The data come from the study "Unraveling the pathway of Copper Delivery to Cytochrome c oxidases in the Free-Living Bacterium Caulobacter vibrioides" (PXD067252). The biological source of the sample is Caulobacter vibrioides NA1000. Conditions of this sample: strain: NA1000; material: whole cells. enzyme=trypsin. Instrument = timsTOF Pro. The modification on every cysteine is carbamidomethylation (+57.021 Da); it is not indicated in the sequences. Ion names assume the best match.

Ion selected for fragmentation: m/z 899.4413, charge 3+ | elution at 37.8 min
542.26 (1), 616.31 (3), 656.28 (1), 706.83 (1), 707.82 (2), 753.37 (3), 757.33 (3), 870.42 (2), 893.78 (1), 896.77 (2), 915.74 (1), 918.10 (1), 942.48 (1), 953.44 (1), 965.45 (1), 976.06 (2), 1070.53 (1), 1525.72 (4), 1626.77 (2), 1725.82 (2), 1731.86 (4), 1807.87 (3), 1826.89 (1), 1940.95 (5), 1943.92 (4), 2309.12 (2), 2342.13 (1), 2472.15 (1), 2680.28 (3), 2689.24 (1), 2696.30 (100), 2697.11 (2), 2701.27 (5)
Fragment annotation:
- 656.28: y6+
- 757.33: y7+ +T
- 870.42: y8+ +L
- 1070.53: y10+ +VT
- 1731.86: y15+
- 1943.92: y17+ +PD
- 2309.12: y20+ +DIH
- 616.31: b5+
- 753.37: b6+ +H
- 965.45: b8+ +PD
- 706.83: b11++ +YHF
- 1525.72: b12+ +I
- 1626.77: b13+ +T
- 1725.82: b14+ +V
- 1826.89: b15+ +T
- 893.78: precursor-NH3+++
- 2696.30: precursor+
Peptide call: MKQDIHPDYHFITVTLTDGSSYK (secure)
Chemical formula: C121H182N30O38S
Intensity explained: 80%
Cleavages seen: 11 of 22
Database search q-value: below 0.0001
Precursor neutral mass: 2695.302 Da